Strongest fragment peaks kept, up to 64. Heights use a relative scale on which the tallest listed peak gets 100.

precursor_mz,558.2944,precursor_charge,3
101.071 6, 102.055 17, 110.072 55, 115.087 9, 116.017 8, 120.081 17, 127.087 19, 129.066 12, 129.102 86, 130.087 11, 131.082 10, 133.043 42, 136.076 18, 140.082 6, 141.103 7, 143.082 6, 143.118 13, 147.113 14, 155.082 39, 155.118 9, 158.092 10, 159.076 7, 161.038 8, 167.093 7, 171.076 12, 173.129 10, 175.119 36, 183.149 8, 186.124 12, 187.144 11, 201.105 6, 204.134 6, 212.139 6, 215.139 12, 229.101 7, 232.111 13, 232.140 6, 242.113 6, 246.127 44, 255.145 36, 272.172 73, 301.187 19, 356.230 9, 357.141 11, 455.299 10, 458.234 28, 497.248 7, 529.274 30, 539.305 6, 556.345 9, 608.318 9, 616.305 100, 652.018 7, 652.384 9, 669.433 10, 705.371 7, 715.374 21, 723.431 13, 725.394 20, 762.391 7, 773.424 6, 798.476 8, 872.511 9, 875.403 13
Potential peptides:
1. VGKAVTLEC(cam)VSAGEPR (99%)
PTMs: carbamidomethylation on C9; Explained intensity: 56%; Organism: Homo sapiens; Residues whose order the peaks leave open: V1-A4, G13-E14
Peak identities: 175.119 [y1], 272.172 [y2], 458.234 [y4], 529.274 [y5], 616.305 [y6], 715.374 [y7], 875.403 [y8], 356.230 [b4], 455.299 [b5], 556.345 [b6], 669.433 [b7], 798.476 [b8], 608.318 [b12²⁺], 158.092 [y1-NH3], 255.145 [y2-NH3], 129.102 [a2], 101.071 [int AG-CO], 129.066 [int AG], 131.082 [int SA-CO], 159.076 [int SA], 186.124 [int GK], 187.144 [int TL-CO], 215.139 [int TL], 102.055 [immonium E], 133.043 [immonium C(cam)]

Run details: Organism(s): Homo sapiens. Digestion of the proteins employed trypsin. Peptides were fragmented with HCD.